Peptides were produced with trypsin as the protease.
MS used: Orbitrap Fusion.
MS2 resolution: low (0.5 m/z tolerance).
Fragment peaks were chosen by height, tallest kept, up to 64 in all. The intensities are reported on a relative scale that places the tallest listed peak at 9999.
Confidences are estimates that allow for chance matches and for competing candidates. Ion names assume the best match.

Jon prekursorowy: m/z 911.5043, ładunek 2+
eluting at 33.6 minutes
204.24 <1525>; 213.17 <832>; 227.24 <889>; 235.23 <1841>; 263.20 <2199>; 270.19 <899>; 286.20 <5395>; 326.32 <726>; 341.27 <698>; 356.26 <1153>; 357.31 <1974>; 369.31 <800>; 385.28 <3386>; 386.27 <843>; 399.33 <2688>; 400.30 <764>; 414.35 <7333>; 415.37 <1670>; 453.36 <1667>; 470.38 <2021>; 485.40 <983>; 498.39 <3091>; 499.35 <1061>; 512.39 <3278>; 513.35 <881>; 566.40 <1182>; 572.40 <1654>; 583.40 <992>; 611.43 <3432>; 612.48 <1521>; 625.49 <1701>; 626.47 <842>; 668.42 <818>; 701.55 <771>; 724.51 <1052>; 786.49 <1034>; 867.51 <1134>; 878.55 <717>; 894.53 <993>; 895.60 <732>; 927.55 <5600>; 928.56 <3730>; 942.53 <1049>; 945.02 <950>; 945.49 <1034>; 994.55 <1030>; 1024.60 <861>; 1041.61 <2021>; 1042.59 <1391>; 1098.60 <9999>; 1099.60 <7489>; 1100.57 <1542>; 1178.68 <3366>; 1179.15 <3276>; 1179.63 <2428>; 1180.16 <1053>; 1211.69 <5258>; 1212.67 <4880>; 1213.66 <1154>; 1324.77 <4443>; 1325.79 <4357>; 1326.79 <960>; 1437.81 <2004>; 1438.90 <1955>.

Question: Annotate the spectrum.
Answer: 204.24: y2 +GK | 414.35: y4 +PL | 485.40: y5 +A | 572.40: y6 +S | 701.55: y7 +E | 927.55: y9 +PE | 1041.61: y10 +N | 1098.60: y11 +G | 1211.69: y12 +L | 1324.77: y13 +L | 1437.81: y14 +I | 286.20: b3 +VGE | 385.28: b4 +V | 498.39: b5 +I | 611.43: b6 +L | 724.51: b7 +L | 895.60: b9 +GN | 1024.60: y10-NH3 | 878.55: b9-NH3 | 357.31: a4 | 470.38: a5 | 583.40: a6 | 386.27: b4 M+1 | 415.37: y4 M+1 | 499.35: b5 M+1 | 612.48: b6 M+1 | 928.56: y9 M+1 | 1042.59: y10 M+1 | 1099.60: y11 M+1 | 1212.67: y12 M+1 | 1325.79: y13 M+1 | 1438.90: y14 M+1

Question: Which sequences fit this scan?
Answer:
- VGEVILLGNPEESAPLGK, probability 0.99